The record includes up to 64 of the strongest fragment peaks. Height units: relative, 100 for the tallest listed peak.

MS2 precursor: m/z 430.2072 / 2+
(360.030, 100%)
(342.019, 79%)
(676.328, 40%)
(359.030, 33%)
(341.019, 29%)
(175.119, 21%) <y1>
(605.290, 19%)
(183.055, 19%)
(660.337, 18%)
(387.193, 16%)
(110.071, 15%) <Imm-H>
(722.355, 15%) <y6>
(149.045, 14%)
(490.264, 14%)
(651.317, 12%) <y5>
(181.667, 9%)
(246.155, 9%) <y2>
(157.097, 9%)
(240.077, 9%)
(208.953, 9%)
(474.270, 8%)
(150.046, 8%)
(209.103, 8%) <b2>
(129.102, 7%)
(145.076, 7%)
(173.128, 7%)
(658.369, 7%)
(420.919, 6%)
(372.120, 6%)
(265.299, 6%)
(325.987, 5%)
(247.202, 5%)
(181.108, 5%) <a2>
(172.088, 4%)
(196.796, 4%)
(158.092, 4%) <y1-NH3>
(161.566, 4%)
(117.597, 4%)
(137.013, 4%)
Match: HAFEEAR
Confidence: highly likely, 90%
Modified residues: none; Chemical formula: C37H54N12O12; Mass error: +1.7 ppm; Protein's organism: Mycobacterium tuberculosis; Precursor neutral mass: 858.400 Da

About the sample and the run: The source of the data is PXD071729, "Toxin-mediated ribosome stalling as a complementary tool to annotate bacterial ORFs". Taxon: Mycobacterium tuberculosis H37Rv. Enzymatic digestion was performed using trypsin. The instrument used was Orbitrap Eclipse.